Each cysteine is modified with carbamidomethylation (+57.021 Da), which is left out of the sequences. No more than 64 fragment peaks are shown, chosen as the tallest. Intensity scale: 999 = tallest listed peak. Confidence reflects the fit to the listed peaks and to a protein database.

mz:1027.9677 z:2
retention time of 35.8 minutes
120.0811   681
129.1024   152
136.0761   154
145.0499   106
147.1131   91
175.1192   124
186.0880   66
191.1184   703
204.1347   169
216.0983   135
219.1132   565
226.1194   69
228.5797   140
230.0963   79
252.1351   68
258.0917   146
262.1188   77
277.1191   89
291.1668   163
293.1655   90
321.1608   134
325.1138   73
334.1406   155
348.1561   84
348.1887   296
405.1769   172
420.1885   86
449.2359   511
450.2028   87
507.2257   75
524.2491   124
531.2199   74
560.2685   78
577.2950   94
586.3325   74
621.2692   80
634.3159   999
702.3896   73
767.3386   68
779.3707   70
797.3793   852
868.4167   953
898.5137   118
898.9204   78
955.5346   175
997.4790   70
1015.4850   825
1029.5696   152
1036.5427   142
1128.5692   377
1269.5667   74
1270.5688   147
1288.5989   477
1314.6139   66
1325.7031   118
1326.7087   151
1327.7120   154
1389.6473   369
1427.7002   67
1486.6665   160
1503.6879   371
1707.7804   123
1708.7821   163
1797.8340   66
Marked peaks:
| m/z | ion |
|---|---|
| 634.3159 | y7 |
| 868.4167 | y9 |
| 797.3793 | y8 |
| 1015.4850 | y10 |
| 191.1184 | a2 |
| 120.0811 | Imm-F |
| 219.1132 | b2 |
| 449.2359 | y5 |
| 1288.5989 | y12 |
| 1128.5692 | y11 |
| 1503.6879 | y14 |
| 1389.6473 | y13 |
| 348.1887 | y4 |
| 405.1769 | b4 |
| 204.1347 | y2 |
| 291.1668 | y3 |
| 1486.6665 | y14-NH3 |
| 334.1406 | internal-FEG |
| 136.0761 | Imm-Y |
| 129.1024 | y1-H2O |
| 216.0983 | internal-NT |
| 577.2950 | y6 |
| 147.1131 | y1 |
| 277.1191 | internal-FE |
| 420.1885 | internal-GFNT |
| 348.1561 | b3 |
| 560.2685 | y6-NH3 |
| 262.1188 | internal-FN |
| 779.3707 | y8-H2O |
| 997.4790 | y10-H2O |
| 767.3386 | b7 |
| 186.0880 | internal-GQ |
Putative peptide: AFEGFNTCLFAYGQTGSGK - 0.99
Calculated mass: 2053.9204 Da
Precursor mass error: +0.2 ppm
Share of listed intensity explained: 75%
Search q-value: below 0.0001
From protein: Kinesin-like protein KIF14 (KIF14, Q15058)
Protein's organism: Homo sapiens
Observed mass: 2053.921 Da
Stretches of unproven order: A1-F2

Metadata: Organism(s): Homo sapiens. Experimental condition: material: stress granule immunoprecipitate; genotype: FUS P525L; treatment: anti-GFP pull-down (GFP-G3BP1); stress: sodium arsenite 0.5 mM. The proteins underwent trypsin digestion. Instrument: Orbitrap Exploris 480; fragmentation: HCD.